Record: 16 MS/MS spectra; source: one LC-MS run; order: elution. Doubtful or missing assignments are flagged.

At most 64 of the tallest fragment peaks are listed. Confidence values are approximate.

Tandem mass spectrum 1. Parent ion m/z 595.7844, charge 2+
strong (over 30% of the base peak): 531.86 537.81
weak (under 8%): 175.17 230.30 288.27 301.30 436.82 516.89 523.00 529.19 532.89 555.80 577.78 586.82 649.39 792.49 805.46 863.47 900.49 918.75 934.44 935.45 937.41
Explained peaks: y1 = 175.17; y2 = 288.27; b1 = 301.30; b5 = 649.39; y8-H3PO4 = 792.49; y8-H2O²⁺ = 436.82; b7-H3PO4 = 805.46; b8-H3PO4 = 918.75; prec-H2O²⁺ = 586.82
Peptide matches:
* (tmt)-ASSSSSS(ph)IR (toss-up, 50%)
* (tmt)-ASSSSS(ph)SIR (long shot, 25%)
* (tmt)-ASS(ph)SSSSIR (long shot, 5%)
Positional isomers that this scan does not fully resolve.
Measured neutral mass: 1189.554 Da

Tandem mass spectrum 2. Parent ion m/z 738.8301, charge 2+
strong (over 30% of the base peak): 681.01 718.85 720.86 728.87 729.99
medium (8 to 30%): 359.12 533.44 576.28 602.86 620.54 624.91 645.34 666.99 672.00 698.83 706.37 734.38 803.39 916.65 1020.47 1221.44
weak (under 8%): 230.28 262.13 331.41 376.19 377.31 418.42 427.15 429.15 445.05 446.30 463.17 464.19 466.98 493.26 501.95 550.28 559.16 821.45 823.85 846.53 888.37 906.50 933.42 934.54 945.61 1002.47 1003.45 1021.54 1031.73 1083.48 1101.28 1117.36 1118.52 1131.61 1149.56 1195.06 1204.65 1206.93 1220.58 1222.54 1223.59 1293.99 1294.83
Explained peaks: y2 = 262.13; y3 = 376.19; y4 = 463.17; y5 = 576.28; y10 = 1118.52; b1 = 359.12; b3 = 533.44; b4 = 620.54; b5 = 734.38; y6-H3PO4 = 645.34; y8-H3PO4 = 846.53; y9-H3PO4 = 933.42; y10-H3PO4 = 1020.47; b6-H3PO4 = 803.39; b7-H3PO4 = 916.65; b8-H3PO4 = 1003.45; b8-H2O = 1083.48; b9-H3PO4 = 1117.36; b10-H3PO4 = 1204.65; a1 = 331.41; a5 = 706.37; prec-H2O²⁺ = 729.99; y3+i = 377.31; y4+i = 464.19; y9-H3PO4+i = 934.54; y10-H3PO4+i = 1021.54
Peptide matches:
* (tmt)-ESSSNS(ph)LSNSR (toss-up, 55%)
* (tmt)-ESSSNSLS(ph)NSR (toss-up, 40%)
Positional isomers that this scan does not fully resolve.
From protein: Putative RNA-binding protein 15B (RBM15B, Q8NDT2)
Measured neutral mass: 1475.646 Da

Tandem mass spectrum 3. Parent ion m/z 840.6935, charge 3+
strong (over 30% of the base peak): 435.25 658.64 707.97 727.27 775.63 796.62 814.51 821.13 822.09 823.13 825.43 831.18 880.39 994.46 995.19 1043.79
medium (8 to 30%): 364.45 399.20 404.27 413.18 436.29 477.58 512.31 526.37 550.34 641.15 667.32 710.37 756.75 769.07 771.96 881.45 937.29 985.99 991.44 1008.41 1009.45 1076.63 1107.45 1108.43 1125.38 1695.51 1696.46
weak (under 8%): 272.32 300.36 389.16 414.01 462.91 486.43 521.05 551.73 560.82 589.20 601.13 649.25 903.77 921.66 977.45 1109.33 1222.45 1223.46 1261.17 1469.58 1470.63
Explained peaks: y2 = 272.32; y3 = 435.25; y4 = 550.34; y7 = 880.39; y8 = 1008.41; y9 = 1107.45; y10 = 1222.45; y12 = 1469.58; b5 = 825.43; b7²⁺ = 526.37; b11²⁺ = 756.75; b12²⁺ = 821.13; b14²⁺ = 921.66; b15²⁺ = 985.99; b16²⁺ = 1043.79; b17²⁺ = 1125.38; y8-NH3 = 991.44; b3-H3PO4 = 512.31; b4-H3PO4²⁺ = 300.36; b5-H3PO4²⁺ = 364.45; b5-H2O²⁺ = 404.27; b7-H3PO4²⁺ = 477.58; b8-H3PO4²⁺ = 521.05; b9-H3PO4²⁺ = 601.13; b10-H3PO4²⁺ = 658.64; b12-H3PO4²⁺ = 771.96; b15-H3PO4²⁺ = 937.29; b16-H3PO4²⁺ = 994.46; b5²⁺ or b6-H3PO4²⁺ = 413.18; y3+i = 436.29; y7+i = 881.45; y8+i = 1009.45; y9+i = 1108.43; y10+i = 1223.46; y12+i = 1470.63
Peptide matches:
* (tmt)-RGS(ph)SQPESC(cam)DVQSNEDYPR (toss-up, 55%)
* (tmt)-RGSS(ph)QPESC(cam)DVQSNEDYPR (toss-up, 45%)
Positional isomers that this scan does not fully resolve.
From protein: F-box only protein 38 (FBXO38, Q6PIJ6)
Measured neutral mass: 2519.059 Da

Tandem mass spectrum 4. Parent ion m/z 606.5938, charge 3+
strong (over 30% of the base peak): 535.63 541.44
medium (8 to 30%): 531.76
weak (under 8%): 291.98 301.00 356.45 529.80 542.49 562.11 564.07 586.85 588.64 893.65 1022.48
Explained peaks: y4 = 531.76; y8-H3PO4³⁺ = 291.98; b8-H3PO4 = 1022.48
Peptide matches:
* (tmt)-TES(ph)GYGSES(ph)SLRR (long shot, 20%)
* (tmt)-TESGYGS(ph)ES(ph)SLRR (long shot, 15%)
* (tmt)-TES(ph)GYGSESS(ph)LRR (long shot, 15%)
* (tmt)-TESGYGS(ph)ESS(ph)LRR (long shot, 10%)
Positional isomers that this scan does not fully resolve.
Measured neutral mass: 1816.760 Da

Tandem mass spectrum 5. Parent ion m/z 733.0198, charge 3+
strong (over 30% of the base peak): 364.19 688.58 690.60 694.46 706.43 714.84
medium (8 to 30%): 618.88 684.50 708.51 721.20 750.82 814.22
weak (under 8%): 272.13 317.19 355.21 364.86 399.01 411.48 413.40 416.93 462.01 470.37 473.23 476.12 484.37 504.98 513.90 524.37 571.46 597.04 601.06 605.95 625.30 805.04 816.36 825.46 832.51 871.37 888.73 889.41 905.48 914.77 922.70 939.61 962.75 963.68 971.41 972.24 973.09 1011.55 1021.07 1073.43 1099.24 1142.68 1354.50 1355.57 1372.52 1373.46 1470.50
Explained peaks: y2 = 272.13; y6²⁺ = 364.19; y8 = 939.61; y8²⁺ = 470.37; y9²⁺ = 513.90; y11²⁺ = 605.95; y14²⁺ = 706.43; y16²⁺ = 814.22; b3 = 571.46; b12 = 1355.57; b13 = 1470.50; y4-NH3 = 524.37; y9-H2O²⁺ = 504.98; y11-H2O²⁺ = 597.04; y12-H2O²⁺ = 625.30; y16-H2O²⁺ = 805.04; b3-H3PO4 = 473.23; b5-H3PO4 = 688.58; b7-H3PO4 = 832.51; b8-H3PO4 = 889.41; b10-H3PO4 = 1073.43; b13-H3PO4 = 1372.52; b17-H3PO4²⁺ = 914.77; b13-H3PO4+i = 1373.46
Peptide matches:
* (tmt)-SSS(ph)QSGSGPSSPDSVLRPR (long shot, 25%)
* (tmt)-SS(ph)SQSGSGPSSPDSVLRPR (long shot, 25%)
* (tmt)-SSSQS(ph)GSGPSSPDSVLRPR (long shot, 15%)
* (tmt)-SSSQSGSGPSS(ph)PDSVLRPR (long shot, 10%)
Positional isomers that this scan does not fully resolve.
Measured neutral mass: 2196.038 Da

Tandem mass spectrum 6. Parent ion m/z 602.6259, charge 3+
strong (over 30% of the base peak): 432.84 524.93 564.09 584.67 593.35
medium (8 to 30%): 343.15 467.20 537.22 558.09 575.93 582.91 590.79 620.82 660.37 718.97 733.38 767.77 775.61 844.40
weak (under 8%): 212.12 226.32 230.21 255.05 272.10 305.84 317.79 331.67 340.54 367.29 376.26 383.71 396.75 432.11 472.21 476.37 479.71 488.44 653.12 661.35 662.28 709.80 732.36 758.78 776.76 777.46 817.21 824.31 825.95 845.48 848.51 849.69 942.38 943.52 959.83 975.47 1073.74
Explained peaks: y2 = 272.10; y6 = 660.37; y8 = 942.38; b1 = 343.15; b3²⁺ = 331.67; b5²⁺ = 432.84; y2-NH3 = 255.05; y8-H3PO4 = 844.40; b6-H3PO4²⁺ = 467.20; b7-H3PO4²⁺ = 524.93; b11-H3PO4²⁺ = 718.97; b11-H2O²⁺ = 758.78; b11²⁺ or b12-H3PO4²⁺ = 767.77; y6+i = 661.35; y8-H3PO4+i = 845.48; y8+i = 943.52
Peptide matches:
* (tmt)-LYRSDS(ph)DSSTLPR (very likely, 95%)
From protein: Protein WWC3 (WWC3, Q9ULE0)
Measured neutral mass: 1804.856 Da

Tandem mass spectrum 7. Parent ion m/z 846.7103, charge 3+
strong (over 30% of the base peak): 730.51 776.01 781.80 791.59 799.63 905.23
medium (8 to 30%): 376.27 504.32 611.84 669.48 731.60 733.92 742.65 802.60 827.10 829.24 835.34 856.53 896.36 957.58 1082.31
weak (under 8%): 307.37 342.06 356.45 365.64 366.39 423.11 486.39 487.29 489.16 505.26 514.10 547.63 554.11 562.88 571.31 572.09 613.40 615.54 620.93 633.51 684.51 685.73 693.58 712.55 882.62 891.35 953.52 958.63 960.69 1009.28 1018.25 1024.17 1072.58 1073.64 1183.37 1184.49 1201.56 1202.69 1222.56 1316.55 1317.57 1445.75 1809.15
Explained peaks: y1 = 376.27; y2 = 504.32; y3 = 633.51; y4 = 730.51; y4²⁺ = 365.64; y6 = 957.58; y7 = 1072.58; y8 = 1201.56; y9 = 1316.55; y10 = 1445.75; b8 = 1222.56; b8²⁺ = 611.84; b9²⁺ = 669.48; b10²⁺ = 733.92; b11²⁺ = 791.59; b13²⁺ = 905.23; b14²⁺ = 953.52; b15²⁺ = 1018.25; b16²⁺ = 1082.31; y2-NH3 = 487.29; y4-H2O = 712.55; b4-H3PO4 = 613.40; b4-H3PO4²⁺ = 307.37; b8-H3PO4²⁺ = 562.88; b11-H3PO4²⁺ = 742.65; y2+i = 505.26; y4+i = 731.60; y6+i = 958.63; y8+i = 1202.69; y9+i = 1317.57
Peptide matches:
* (tmt)-GRTS(ph)S(ph)TNEDEDLNPEQK(tmt) (toss-up, 50%)
* (tmt)-GRTS(ph)ST(ph)NEDEDLNPEQK(tmt) (long shot, 20%)
* (tmt)-GRT(ph)SS(ph)TNEDEDLNPEQK(tmt) (long shot, 15%)
* (tmt)-GRT(ph)SST(ph)NEDEDLNPEQK(tmt) (long shot, 5%)
Positional isomers that this scan does not fully resolve.
From protein: Transcription factor 12 (TCF12, Q99081)
Measured neutral mass: 2537.109 Da

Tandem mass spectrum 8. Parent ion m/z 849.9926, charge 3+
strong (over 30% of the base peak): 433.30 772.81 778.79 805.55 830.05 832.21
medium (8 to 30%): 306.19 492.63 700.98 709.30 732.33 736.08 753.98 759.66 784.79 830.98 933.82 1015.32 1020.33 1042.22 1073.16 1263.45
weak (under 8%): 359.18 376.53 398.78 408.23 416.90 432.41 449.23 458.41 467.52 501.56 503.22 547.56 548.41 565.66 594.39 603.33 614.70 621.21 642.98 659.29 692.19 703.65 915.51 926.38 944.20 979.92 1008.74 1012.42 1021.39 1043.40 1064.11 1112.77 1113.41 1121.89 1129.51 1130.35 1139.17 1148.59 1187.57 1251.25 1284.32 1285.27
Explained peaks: y2 = 306.19; y5 = 621.21; y8 = 1042.22; y9 = 1113.41; y10²⁺ = 614.70; y11 = 1285.27; y12²⁺ = 700.98; b1 = 359.18; b2 = 458.41; b9 = 1148.59; b10 = 1263.45; b13²⁺ = 753.98; b19²⁺ = 1121.89; y5-H2O = 603.33; y8-H3PO4 = 944.20; y9-H3PO4 = 1015.32; y10-H3PO4 = 1130.35; y10-H3PO4²⁺ = 565.66; y11-H3PO4²⁺ = 594.39; b12-H2O²⁺ = 709.30; b17-H3PO4²⁺ = 979.92; b19-H3PO4²⁺ = 1073.16; b6 or b15-H3PO4²⁺ = 832.21; b8 or b17-H2O²⁺ = 1020.33; y8+i = 1043.40
Peptide matches:
* (tmt)-EVGSTETSQDGDAS(ph)SS(ph)EGEMR (toss-up, 40%)
* (tmt)-EVGSTETSQDGDASS(ph)S(ph)EGEMR (long shot, 35%)
* (tmt)-EVGSTETSQDGDAS(ph)S(ph)SEGEMR (long shot, 25%)
Positional isomers that this scan does not fully resolve.
From protein: PHD finger protein 23 (PHF23, Q9BUL5)
Measured neutral mass: 2546.956 Da

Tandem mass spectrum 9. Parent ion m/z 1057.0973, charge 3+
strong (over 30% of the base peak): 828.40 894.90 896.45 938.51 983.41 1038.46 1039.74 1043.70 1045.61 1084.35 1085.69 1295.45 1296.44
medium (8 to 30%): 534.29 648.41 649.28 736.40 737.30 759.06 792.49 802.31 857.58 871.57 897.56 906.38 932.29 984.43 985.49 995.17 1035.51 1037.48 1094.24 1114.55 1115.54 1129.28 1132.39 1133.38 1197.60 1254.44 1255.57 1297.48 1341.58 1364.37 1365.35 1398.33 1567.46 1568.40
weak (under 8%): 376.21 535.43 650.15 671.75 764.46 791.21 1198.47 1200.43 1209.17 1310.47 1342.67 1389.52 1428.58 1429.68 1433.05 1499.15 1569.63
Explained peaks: y3 = 376.21; y5 = 534.29; y6 = 649.28; y7 = 736.40; y8 = 896.45; y9 = 983.41; y10 = 1084.35; y12 = 1254.44; y13 = 1341.58; y14 = 1428.58; y16²⁺ = 802.31; b6 = 932.29; b8 = 1132.39; b9 = 1295.45; b9²⁺ = 648.41; b12 = 1567.46; b14²⁺ = 871.57; b18²⁺ = 1043.70; b19²⁺ = 1094.24; b8-H2O = 1114.55; y11 or b9-H3PO4 = 1197.60; y5+i = 535.43; y6+i = 650.15; y7+i = 737.30; y8+i = 897.56; y9+i = 984.43; b8-H2O+i = 1115.54; b8+i = 1133.38; y12+i = 1255.57; y14+i = 1429.68
Peptide matches:
* (tmt)-ASDS(ph)M(ox)DSLYSGQSSSSGITSC(cam)SDGTSNR (toss-up, 40%)
* (tmt)-AS(ph)DSM(ox)DSLYSGQSSSSGITSC(cam)SDGTSNR (long shot, 35%)
* (tmt)-ASDSM(ox)DS(ph)LYSGQSSSSGITSC(cam)SDGTSNR (long shot, 20%)
Positional isomers that this scan does not fully resolve.
From protein: SAM domain-containing protein SAMSN-1 (SAMSN1, Q9NSI8)
Measured neutral mass: 3168.270 Da

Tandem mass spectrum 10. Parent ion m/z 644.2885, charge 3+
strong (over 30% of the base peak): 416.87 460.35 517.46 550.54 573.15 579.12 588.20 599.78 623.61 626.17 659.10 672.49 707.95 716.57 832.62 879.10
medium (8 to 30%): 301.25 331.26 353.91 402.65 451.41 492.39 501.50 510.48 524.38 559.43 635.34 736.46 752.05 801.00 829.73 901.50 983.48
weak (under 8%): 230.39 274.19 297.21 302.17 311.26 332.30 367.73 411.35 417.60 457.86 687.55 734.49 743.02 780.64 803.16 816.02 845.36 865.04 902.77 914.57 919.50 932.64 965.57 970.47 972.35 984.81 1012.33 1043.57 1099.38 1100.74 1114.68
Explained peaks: y2 = 274.19; y3 = 331.26; y4 = 460.35; y5 = 517.46; y6 = 588.20; y8 = 716.57; y9 = 845.36; y10 = 1012.33; y11 = 1099.38; y11²⁺ = 550.54; y16²⁺ = 816.02; b1 = 301.25; b6 = 832.62; b7 = 919.50; b11²⁺ = 672.49; b12²⁺ = 707.95; b13²⁺ = 736.46; b14²⁺ = 801.00; b15²⁺ = 829.73; b16²⁺ = 879.10; y10-H3PO4 = 914.57; y10-H3PO4²⁺ = 457.86; y11-H3PO4²⁺ = 501.50; y12-H3PO4 = 1114.68; b4-H3PO4 = 524.38; b6-H3PO4 = 734.49; b7-H2O = 901.50; b9-H3PO4²⁺ = 559.43; b11-H3PO4²⁺ = 623.61; b13-H3PO4²⁺ = 687.55; b14-H3PO4²⁺ = 752.05; b15-H3PO4²⁺ = 780.64; b12-H3PO4²⁺ or y7 = 659.10
Peptide matches:
* (tmt)-APGS(ph)PLSS(ph)EGAAGEGVR (very likely, 95%)
* (tmt)-APGS(ph)PLS(ph)SEGAAGEGVR (long shot, 5%)
Positional isomers that this scan does not fully resolve.
From protein: CapZ-interacting protein (RCSD1, Q6JBY9)
Measured neutral mass: 1929.844 Da

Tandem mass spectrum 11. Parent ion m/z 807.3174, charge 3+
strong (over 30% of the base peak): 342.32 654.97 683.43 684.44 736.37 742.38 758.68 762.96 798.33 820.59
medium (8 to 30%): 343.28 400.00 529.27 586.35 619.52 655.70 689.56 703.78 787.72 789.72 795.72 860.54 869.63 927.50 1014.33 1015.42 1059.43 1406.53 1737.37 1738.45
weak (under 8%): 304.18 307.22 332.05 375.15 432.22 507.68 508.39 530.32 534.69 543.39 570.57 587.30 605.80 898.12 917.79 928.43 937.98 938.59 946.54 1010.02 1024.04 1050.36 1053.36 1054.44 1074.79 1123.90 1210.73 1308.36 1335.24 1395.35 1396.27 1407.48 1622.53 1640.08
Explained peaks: y2 = 304.18; y3 = 375.15; y4 = 432.22; y5 = 529.27; y6 = 586.35; y7 = 683.43; y7²⁺ = 342.32; y8 = 798.33; y8²⁺ = 400.00; y9 = 927.50; y10 = 1014.33; y10²⁺ = 507.68; y11²⁺ = 543.39; b6 = 938.59; b7 = 1053.36; b10 = 1406.53; b10²⁺ = 703.78; b12 = 1622.53; b13 = 1737.37; b13²⁺ = 869.63; b14²⁺ = 917.79; b9-H3PO4²⁺ = 619.52; b10-H3PO4²⁺ = 654.97; b12-H3PO4²⁺ = 762.96; b13-H3PO4²⁺ = 820.59; b13-H2O²⁺ = 860.54; b18-H3PO4²⁺ = 1010.02; y5+i = 530.32; y6+i = 587.30; y9+i = 928.43; b7+i = 1054.44; b10+i = 1407.48; b13+i = 1738.45
Peptide matches:
* (tmt)-LPS(ph)DTDDS(ph)DASEDPGPGAER (likely, 75%)
* (tmt)-LPSDT(ph)DDS(ph)DASEDPGPGAER (long shot, 20%)
Positional isomers that this scan does not fully resolve.
From protein: 18S rRNA aminocarboxypropyltransferase (TSR3, Q9UJK0)
Measured neutral mass: 2418.930 Da

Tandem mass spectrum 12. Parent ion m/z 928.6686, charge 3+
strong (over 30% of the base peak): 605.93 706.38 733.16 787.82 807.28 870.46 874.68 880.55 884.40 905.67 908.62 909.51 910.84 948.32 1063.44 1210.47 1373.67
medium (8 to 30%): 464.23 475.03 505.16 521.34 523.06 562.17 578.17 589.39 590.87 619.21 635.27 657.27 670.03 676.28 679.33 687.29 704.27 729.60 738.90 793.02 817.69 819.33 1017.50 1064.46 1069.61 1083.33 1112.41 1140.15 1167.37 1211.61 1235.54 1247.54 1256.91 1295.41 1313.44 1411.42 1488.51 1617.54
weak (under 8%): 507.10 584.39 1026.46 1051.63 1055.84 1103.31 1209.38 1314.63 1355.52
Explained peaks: y3 = 505.16; y4 = 562.17; y5 = 619.21; y6 = 676.28; y7 = 733.16; y11 = 1167.37; y11²⁺ = 584.39; y13 = 1411.42; y13²⁺ = 706.38; y14²⁺ = 787.82; b4 = 589.39; b5 = 704.27; b6 = 819.33; b7 = 948.32; b8 = 1063.44; b9 = 1210.47; b9²⁺ = 605.93; b10 = 1373.67; b11 = 1488.51; b12 = 1617.54; b16²⁺ = 1026.46; b18²⁺ = 1083.33; y4-H3PO4 = 464.23; y5-H3PO4 = 521.34; y6-H3PO4 = 578.17; y7-H3PO4 = 635.27; y9-H3PO4 = 807.28; y13-H3PO4 = 1313.44; y13-H3PO4²⁺ = 657.27; y14-H3PO4²⁺ = 738.90; b10-H2O = 1355.52; b16-H2O²⁺ = 1017.50; b22-H3PO4²⁺ = 1256.91; b3 or b7²⁺ = 475.03; b5-NH3 or b10²⁺ = 687.29; b8+i = 1064.46; b9+i = 1211.61; y13-H3PO4+i = 1314.63
Peptide matches:
* (tmt)-GGMNDDEDFYDEDM(ox)GDGGGGS(ph)YR (near certain, 99%)
From protein: Zinc finger CCCH domain-containing protein 4 (ZC3H4, Q9UPT8)
Measured neutral mass: 2782.984 Da

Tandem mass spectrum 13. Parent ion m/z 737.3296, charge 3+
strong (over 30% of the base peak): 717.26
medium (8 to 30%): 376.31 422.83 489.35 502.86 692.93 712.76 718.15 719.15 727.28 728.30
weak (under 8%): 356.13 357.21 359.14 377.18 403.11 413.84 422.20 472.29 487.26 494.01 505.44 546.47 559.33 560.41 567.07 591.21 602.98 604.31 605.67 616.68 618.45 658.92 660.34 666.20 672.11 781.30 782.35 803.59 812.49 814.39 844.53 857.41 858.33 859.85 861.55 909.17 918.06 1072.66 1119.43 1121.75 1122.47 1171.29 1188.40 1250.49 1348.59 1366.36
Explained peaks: y1 = 376.31; y2 = 489.35; y3 = 618.45; y5 = 844.53; y5²⁺ = 422.83; y6²⁺ = 502.86; y7²⁺ = 546.47; b7 = 1119.43; b9 = 1366.36; b8-H2O = 1188.40; b9-H2O = 1348.59; y1+i = 377.18
Peptide matches:
* (tmt)-EISS(ph)S(ph)PESC(cam)PEEIK(tmt) (likely, 80%)
* (tmt)-EIS(ph)SS(ph)PESC(cam)PEEIK(tmt) (long shot, 15%)
Positional isomers that this scan does not fully resolve.
From protein: DNA repair endonuclease XPF (ERCC4, Q92889)
Measured neutral mass: 2208.967 Da

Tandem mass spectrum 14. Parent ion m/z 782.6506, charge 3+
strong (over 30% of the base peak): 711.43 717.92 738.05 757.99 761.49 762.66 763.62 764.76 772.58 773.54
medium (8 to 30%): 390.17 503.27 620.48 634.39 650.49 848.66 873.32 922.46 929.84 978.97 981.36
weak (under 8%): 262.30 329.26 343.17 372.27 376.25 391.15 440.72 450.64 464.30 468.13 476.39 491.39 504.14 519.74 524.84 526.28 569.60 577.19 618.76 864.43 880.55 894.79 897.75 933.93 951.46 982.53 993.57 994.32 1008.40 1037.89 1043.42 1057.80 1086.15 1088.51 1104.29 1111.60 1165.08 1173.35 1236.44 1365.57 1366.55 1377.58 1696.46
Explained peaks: y2 = 262.30; y3 = 390.17; y4 = 503.27; y5 = 650.49; y8 = 981.36; y8²⁺ = 491.39; b1 = 343.17; b4 = 711.43; b9 = 1236.44; b9²⁺ = 618.76; b10 = 1365.57; b13²⁺ = 848.66; b14²⁺ = 922.46; b15²⁺ = 978.97; y6-H2O = 761.49; y17-H2O²⁺ = 993.57; b3-H3PO4 = 526.28; b10-H3PO4²⁺ = 634.39; b11-H2O²⁺ = 717.92; b14-H3PO4²⁺ = 873.32; b15-H3PO4²⁺ = 929.84; y3+i = 391.15; y4+i = 504.14; y8+i = 982.53; b10+i = 1366.55
Peptide matches:
* (tmt)-INS(ph)SGES(ph)GDESDEFLQSR (toss-up, 60%)
* (tmt)-INSS(ph)GES(ph)GDESDEFLQSR (long shot, 35%)
Positional isomers that this scan does not fully resolve.
From protein: Eukaryotic translation initiation factor 5B (EIF5B, O60841)
Measured neutral mass: 2344.930 Da

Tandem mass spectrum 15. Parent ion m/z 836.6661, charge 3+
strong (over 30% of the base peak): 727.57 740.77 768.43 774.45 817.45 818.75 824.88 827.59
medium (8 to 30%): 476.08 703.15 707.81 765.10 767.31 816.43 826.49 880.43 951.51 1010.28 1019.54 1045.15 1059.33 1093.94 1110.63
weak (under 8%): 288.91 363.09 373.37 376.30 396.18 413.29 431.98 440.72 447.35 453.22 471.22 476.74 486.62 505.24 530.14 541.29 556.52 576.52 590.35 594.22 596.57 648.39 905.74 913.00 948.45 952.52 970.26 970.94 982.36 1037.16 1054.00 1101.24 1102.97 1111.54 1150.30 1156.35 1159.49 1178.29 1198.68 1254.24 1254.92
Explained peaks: y10 = 948.45; b4 = 594.22; b8 = 951.51; b13²⁺ = 816.43; b18²⁺ = 1059.33; b20²⁺ = 1159.49; b11-H3PO4²⁺ = 648.39; b13-H3PO4²⁺ = 767.31; b19-H3PO4²⁺ = 1054.00; b19-H2O²⁺ = 1093.94; b20-H3PO4²⁺ = 1110.63; b7 or b14²⁺ = 880.43; b17²⁺ or b18-H3PO4²⁺ = 1010.28
Peptide matches:
* (tmt)-GGSYSQAAC(cam)S(ph)DS(ph)AQGSDVSLTA (long shot, 20%)
* (tmt)-GGSYSQAAC(cam)S(ph)DSAQGS(ph)DVSLTA (long shot, 15%)
* (tmt)-GGSYSQAAC(cam)SDS(ph)AQGS(ph)DVSLTA (long shot, 10%)
* (tmt)-GGSYSQAAC(cam)S(ph)DSAQGSDVS(ph)LTA (long shot, 5%)
Positional isomers that this scan does not fully resolve.
Measured neutral mass: 2506.976 Da

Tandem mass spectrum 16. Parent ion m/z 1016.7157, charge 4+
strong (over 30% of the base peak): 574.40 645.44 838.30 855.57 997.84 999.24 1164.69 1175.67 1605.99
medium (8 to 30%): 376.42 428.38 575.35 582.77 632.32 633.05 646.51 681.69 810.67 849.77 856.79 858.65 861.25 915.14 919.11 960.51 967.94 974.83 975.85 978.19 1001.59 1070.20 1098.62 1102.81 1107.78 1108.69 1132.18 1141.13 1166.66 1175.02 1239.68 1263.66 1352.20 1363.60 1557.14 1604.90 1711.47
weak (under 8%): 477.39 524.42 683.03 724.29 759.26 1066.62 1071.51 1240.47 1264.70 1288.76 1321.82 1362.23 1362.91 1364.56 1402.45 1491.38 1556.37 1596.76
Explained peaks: y1 = 376.42; y2 = 477.39; y3 = 574.40; y4 = 645.44; y6 = 855.57; y6²⁺ = 428.38; y13²⁺ = 858.65; y14²⁺ = 915.14; b2 = 524.42; b4 = 724.29; b5 = 838.30; b9 = 1164.69; b9²⁺ = 582.77; b10 = 1263.66; b10²⁺ = 632.32; b11 = 1362.91; b13²⁺ = 810.67; b19²⁺ = 1175.02; b20²⁺ = 1239.68; b27-H3PO4²⁺ or y27-H2O²⁺ = 1604.90; y3+i = 575.35; y4+i = 646.51; b10+i = 1264.70
Peptide matches:
* (tmt)-YMAENPTAGVVQEEEEDNLEYDS(ph)DGNPIAPTK(tmt) (likely, 75%)
* (tmt)-YMAENPTAGVVQEEEEDNLEY(ph)DSDGNPIAPTK(tmt) (long shot, 15%)
Positional isomers that this scan does not fully resolve.
From protein: ATP-dependent RNA helicase DDX42 (DDX42, Q86XP3)
Measured neutral mass: 4062.834 Da

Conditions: The sample comes from Homo sapiens. The study asks which protein expression and phosphorylation changes follow microtubule depolymerization by vincristine in G1-phase primary acute lymphoblastic leukemia cells. Elutriated G1 cells were treated with vehicle or vincristine for 12 h, with or without palbociclib pretreatment to block death induction, in biological triplicate and measured by TMT-multiplexed phosphoproteomics and total proteomics. The sample: strain: ALL-5 primary acute lymphoblastic leukemia cells; material: cells (G1 phase, elutriated); health: acute lymphoblastic leukemia; medium: Iscove's Modified Dulbecco's Medium with supplements; extract: phosphopeptide enriched (TiO2 and Fe-NTA). Digestion protease: trypsin. Tandem mass spectra were obtained on Orbitrap Fusion Lumos. Fragment tolerance: 0.5 m/z.